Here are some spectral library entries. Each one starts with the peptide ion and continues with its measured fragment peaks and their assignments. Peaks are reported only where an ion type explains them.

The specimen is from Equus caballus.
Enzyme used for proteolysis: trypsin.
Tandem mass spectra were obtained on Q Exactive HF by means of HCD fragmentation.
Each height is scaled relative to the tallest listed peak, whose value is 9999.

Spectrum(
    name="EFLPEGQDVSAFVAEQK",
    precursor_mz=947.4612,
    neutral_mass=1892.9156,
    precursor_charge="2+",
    msms=[
    (120.0807, 4415, "F immonium"),
    (129.1021, 9999, "y1-H2O"),
    (147.1129, 2368, "y1"),
    (249.1230, 6967, "a2"),
    (258.1442, 2743, "y2-NH3"),
    (259.1086, 2537, "b2-H2O"),
    (275.1707, 2442, "y2"),
    (277.1184, 7946, "b2"),
    (284.1230, 2457, "internal PEG"),
    (386.2018, 1753, "y3-H2O"),
    (412.1822, 2271, "internal PEGQ"),
    (475.2507, 4698, "y4"),
    (527.2060, 3843, "internal PEGQD"),
    (574.3165, 2228, "y5"),
    (721.3859, 2139, "y6"),
    (752.8643, 5736, "y14^2+"),
    (792.4145, 1637, "y7"),
    (879.4578, 5133, "y8"),
    (978.5270, 2565, "y9"),
    (1075.5479, 1654, "y10-H2O"),
    (1093.5475, 2200, "y10"),
    (1278.6201, 4687, "y12"),
    (1504.7261, 4970, "y14")
]
)
Match confidence: 0.99

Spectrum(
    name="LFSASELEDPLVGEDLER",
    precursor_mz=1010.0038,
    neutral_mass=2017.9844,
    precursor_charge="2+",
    msms=[
    (120.0810, 1297, "F immonium"),
    (159.0771, 377, "internal SA"),
    (175.1191, 1145, "y1"),
    (217.0814, 339, "internal SE"),
    (233.1653, 1640, "a2"),
    (235.1087, 420, "internal FS"),
    (243.1344, 341, "internal EL"),
    (261.1599, 1608, "b2"),
    (330.1809, 1121, "b3-H2O"),
    (348.1912, 715, "b3"),
    (358.1624, 246, "internal LED"),
    (401.2146, 605, "b4-H2O"),
    (417.2466, 1257, "y3"),
    (532.2752, 726, "y4"),
    (617.2916, 792, "b6-H2O"),
    (635.3035, 556, "b6"),
    (718.3372, 3769, "y6"),
    (730.3762, 263, "b7-H2O"),
    (817.4022, 1189, "y7"),
    (930.4872, 464, "y8"),
    (992.4689, 259, "b9"),
    (1027.5421, 9999, "y9"),
    (1142.5718, 1872, "y10"),
    (1253.5972, 373, "y11-H2O"),
    (1271.6125, 2031, "y11"),
    (1384.6980, 1603, "y12"),
    (1513.7391, 483, "y13"),
    (1600.7556, 626, "y14")
]
)
Match confidence: 0.99

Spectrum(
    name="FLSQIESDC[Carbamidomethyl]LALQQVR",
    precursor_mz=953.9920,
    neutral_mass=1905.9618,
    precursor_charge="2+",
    msms=[
    (101.0711, 708, "Q immonium"),
    (120.0809, 3217, "F immonium"),
    (175.1192, 3871, "y1"),
    (198.0867, 589, "internal SQ-H2O"),
    (216.0982, 5740, "internal SQ"),
    (233.1649, 5676, "a2"),
    (243.1329, 786, "internal IE"),
    (261.1597, 5862, "b2"),
    (274.1888, 1268, "y2"),
    (311.1710, 990, "internal LSQ-H2O"),
    (329.1828, 2638, "internal LSQ"),
    (330.1807, 797, "b3-H2O"),
    (348.1911, 1068, "b3"),
    (402.2460, 2853, "y3"),
    (458.2394, 2506, "b4-H2O"),
    (459.2290, 656, "b4-NH3"),
    (476.2504, 2021, "b4"),
    (530.3052, 3598, "y4"),
    (561.3380, 684, "a5"),
    (589.3293, 860, "b5"),
    (643.3885, 3915, "y5"),
    (714.4271, 4504, "y6"),
    (771.3853, 613, "y13-H2O^2+"),
    (827.5143, 1922, "y7"),
    (987.5428, 3742, "y8"),
    (1102.5640, 3029, "y9"),
    (1189.6007, 8089, "y10"),
    (1300.6342, 1475, "y11-H2O"),
    (1318.6437, 9999, "y11"),
    (1431.7242, 4208, "y12"),
    (1646.8202, 1485, "y14")
]
)
Match confidence: 0.99

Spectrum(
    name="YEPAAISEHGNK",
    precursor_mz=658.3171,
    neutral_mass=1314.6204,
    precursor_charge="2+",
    msms=[
    (110.0712, 834, "H immonium"),
    (129.1024, 7377, "y1-H2O"),
    (130.0858, 691, "y1-NH3"),
    (136.0757, 6244, "Y immonium"),
    (141.1021, 3864, "internal PA-CO"),
    (147.1127, 1221, "y1"),
    (169.0973, 4772, "internal PA"),
    (240.1345, 5048, "internal PAA"),
    (261.1544, 914, "y2"),
    (265.1184, 7519, "a2"),
    (293.1136, 3242, "b2"),
    (318.1778, 1124, "y3"),
    (353.2167, 774, "internal PAAI"),
    (428.2175, 731, "y8^2+"),
    (455.2359, 2291, "y4"),
    (463.7404, 904, "y9^2+"),
    (503.7510, 621, "y10-NH3^2+"),
    (512.2645, 9999, "y10^2+"),
    (584.2719, 832, "y5"),
    (653.2959, 676, "y6-H2O"),
    (654.2889, 523, "y6-NH3"),
    (671.3101, 5805, "y6"),
    (784.3936, 3547, "y7"),
    (855.4326, 6528, "y8"),
    (926.4700, 3857, "y9"),
    (1006.4871, 566, "y10-NH3"),
    (1023.5201, 7646, "y10")
]
)
Match confidence: 0.99